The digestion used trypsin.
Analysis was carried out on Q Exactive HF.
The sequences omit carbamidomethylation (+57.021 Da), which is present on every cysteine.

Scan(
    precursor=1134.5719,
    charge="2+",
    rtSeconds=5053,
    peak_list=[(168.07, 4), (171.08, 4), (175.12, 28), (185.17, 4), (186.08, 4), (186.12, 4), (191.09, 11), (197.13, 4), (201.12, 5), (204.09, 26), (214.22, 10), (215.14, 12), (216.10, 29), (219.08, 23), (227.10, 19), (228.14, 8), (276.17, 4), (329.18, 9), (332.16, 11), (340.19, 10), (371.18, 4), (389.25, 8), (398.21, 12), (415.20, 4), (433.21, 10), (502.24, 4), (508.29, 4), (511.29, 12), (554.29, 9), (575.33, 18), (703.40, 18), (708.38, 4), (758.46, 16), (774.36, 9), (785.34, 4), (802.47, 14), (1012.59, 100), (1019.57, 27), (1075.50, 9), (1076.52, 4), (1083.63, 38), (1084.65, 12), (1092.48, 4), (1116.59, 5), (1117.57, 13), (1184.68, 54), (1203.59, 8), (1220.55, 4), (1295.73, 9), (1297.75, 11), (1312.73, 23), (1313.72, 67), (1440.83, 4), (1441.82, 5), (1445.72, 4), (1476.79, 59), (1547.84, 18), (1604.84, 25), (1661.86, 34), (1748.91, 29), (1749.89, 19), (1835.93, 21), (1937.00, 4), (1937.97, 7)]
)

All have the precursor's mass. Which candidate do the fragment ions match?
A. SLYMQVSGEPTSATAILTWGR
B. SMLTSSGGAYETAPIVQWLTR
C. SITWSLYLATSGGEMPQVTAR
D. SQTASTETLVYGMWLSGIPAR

The peptide is SMLTSSGGAYETAPIVQWLTR (B). The b and y ions that match come to 3 for A, 20 for B, 2 for C and 2 for D.

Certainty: 99%
Peak assignments:
175.12  y1
191.09  a2
197.13  internal LT-H2O
215.14  internal LT
219.08  b2
228.14  internal VQ
276.17  y2
332.16  b3
389.25  y3
415.20  b4-H2O
433.21  b4
502.24  b5-H2O
575.33  y4
703.40  y5
774.36  b9-H2O
802.47  y6
1012.59  y8
1083.63  y9
1184.68  y10
1295.73  y11-H2O
1313.72  y11
1476.79  y12
1547.84  y13
1604.84  y14
1661.86  y15
1748.91  y16
1835.93  y17
1937.00  y18